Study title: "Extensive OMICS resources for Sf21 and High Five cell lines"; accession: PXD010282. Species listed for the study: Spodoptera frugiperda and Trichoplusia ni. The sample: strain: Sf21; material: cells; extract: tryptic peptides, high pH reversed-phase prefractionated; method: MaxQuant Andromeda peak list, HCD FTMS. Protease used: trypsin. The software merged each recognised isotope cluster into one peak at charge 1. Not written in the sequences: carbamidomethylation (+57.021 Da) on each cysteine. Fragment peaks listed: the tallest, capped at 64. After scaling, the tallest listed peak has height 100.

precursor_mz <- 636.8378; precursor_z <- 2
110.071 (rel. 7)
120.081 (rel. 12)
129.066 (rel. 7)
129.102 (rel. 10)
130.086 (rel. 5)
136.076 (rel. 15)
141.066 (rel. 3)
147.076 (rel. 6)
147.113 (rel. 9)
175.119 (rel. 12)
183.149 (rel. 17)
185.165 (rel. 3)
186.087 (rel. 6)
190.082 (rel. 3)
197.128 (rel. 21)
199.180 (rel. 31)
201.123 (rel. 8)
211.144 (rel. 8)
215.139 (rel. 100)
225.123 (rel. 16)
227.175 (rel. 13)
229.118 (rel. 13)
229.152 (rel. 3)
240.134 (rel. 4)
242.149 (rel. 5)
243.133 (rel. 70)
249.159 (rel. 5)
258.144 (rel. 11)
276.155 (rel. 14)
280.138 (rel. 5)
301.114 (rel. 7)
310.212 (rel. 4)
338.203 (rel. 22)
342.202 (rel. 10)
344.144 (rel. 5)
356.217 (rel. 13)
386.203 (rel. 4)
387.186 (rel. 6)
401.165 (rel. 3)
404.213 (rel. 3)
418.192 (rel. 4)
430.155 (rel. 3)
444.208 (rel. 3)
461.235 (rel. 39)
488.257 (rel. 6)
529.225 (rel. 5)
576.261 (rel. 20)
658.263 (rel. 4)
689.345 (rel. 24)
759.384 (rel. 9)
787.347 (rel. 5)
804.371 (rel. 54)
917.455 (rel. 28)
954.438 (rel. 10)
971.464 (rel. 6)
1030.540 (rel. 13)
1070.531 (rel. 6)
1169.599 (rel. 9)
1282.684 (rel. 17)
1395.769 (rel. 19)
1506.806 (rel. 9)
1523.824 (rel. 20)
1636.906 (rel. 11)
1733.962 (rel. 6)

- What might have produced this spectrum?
  * ELLIDLDGQEK	99%

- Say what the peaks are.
  129.102  y1-H2O
130.086  y1-NH3
147.113  y1
186.087  int(GQ)
199.180  int(LL-CO)
201.123  int(ID-CO)
215.139  a2
225.123  b2-H2O
227.175  int(LL)
229.118  int(ID)
243.133  b2
258.144  y2-H2O
276.155  y2
301.114  int(DGQ)
338.203  b3-H2O
342.202  int(LID)
344.144  int(DLD)
356.217  b3
386.203  y3-H2O
387.186  y3-NH3
401.165  int(DLDG)
404.213  y3
430.155  int(DGQE)
444.208  y4-NH3
461.235  y4
576.261  y5
689.345  y6
787.347  y7-NH3
804.371  y7
917.455  y8
1030.540  y9

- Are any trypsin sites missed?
  Count: 0.

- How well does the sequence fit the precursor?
  The m/z calculates to 636.8377, so the error is +0.1 ppm.